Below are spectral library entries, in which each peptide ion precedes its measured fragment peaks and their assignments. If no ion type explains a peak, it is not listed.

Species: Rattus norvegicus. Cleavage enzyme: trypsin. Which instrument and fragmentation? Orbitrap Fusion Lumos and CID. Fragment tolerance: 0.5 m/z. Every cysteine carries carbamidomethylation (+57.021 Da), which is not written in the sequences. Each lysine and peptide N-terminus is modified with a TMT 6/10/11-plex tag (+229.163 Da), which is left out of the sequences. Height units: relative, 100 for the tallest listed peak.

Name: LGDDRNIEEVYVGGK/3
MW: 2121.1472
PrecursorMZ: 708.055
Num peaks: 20
376.2 9 y1+
433.3 12 y2+
490.3 51 y3+
515.3 48 b3+
571.7 25 b8++
589.4 28 y4+
630.2 16 b4+
636.4 35 b9++
686.0 45 b10++
702.0 12 precursor-H2O+++
746.9 36 y11++
752.4 25 y5+
753.4 9 y5+ isotope
767.4 59 b11++
804.5 100 y12++
817.0 45 b12++
845.3 8 b13++
851.5 11 y6+
890.5 13 y14++
980.5 8 y7+
Reliability: 0.99

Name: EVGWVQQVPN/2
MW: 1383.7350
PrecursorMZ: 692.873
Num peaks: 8
230.1 24 y2+
585.2 4 y5+
684.0 9 precursor-H2O++
701.4 4 b4+
800.5 6 b5+
1056.5 6 b7+
1155.7 100 b8+
1156.7 4 b8+ isotope
Reliability: 0.99